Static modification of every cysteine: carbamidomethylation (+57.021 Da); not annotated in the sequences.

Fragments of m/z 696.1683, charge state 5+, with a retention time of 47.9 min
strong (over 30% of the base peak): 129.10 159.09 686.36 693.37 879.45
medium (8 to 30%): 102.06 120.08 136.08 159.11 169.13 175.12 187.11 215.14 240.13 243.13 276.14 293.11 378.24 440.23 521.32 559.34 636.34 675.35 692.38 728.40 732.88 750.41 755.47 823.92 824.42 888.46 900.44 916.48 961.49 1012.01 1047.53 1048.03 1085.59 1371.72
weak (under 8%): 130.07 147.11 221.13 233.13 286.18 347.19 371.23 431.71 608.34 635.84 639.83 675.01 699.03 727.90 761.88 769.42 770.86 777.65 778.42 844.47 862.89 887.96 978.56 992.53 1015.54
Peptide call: LEKPPKEGVYELATFQM(+15.99)KPGGPALWGDAFKR
Chance of being right: 99%
PTMs: oxidation on M17 | Molecular formula: C161H246N40O44S | Precursor error: +2.6 ppm | Intensity explained: 65% | Bonds covered: 17 of 30 | Protein's organism: Homo sapiens
Ion assignments:
175.12  y1
521.32  y4
636.34  y5
693.37  y6
347.19  y6(2+)
879.45  y7
440.23  y7(2+)
992.53  y8
1371.72  y13
686.36  y13(2+)
750.41  y14(2+)
823.92  y15(2+)
887.96  y16(2+)
961.49  y17(2+)
1012.01  y18(2+)
675.01  y18(3+)
1047.53  y19(2+)
243.13  b2
371.23  b3
978.56  b9
635.84  b11(2+)
692.38  b12(2+)
727.90  b13(2+)
778.42  b14(2+)
431.71  y7-NH3(2+)
1015.54  y19-CH4SO(2+)
769.42  b14-H2O(2+)
215.14  a2
276.14  int FQ
286.18  int LAT
293.11  int YE
608.34  int PPKEGV
102.06  imm E
120.08  imm F
136.08  imm Y
159.09  imm W
675.35  y18(3+) isotope
728.40  b13(2+) isotope
824.42  y15(2+) isotope
888.46  y16(2+) isotope
1048.03  y19(2+) isotope

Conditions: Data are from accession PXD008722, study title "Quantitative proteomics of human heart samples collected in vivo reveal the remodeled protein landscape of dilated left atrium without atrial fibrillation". organism=Homo sapiens. The sample: material: right atrium biopsy; clinical group: mitral valve regurgitation; fraction: 5. The protease used was trypsin. The measurements used Q Exactive as the mass spectrometer and HCD for fragmentation.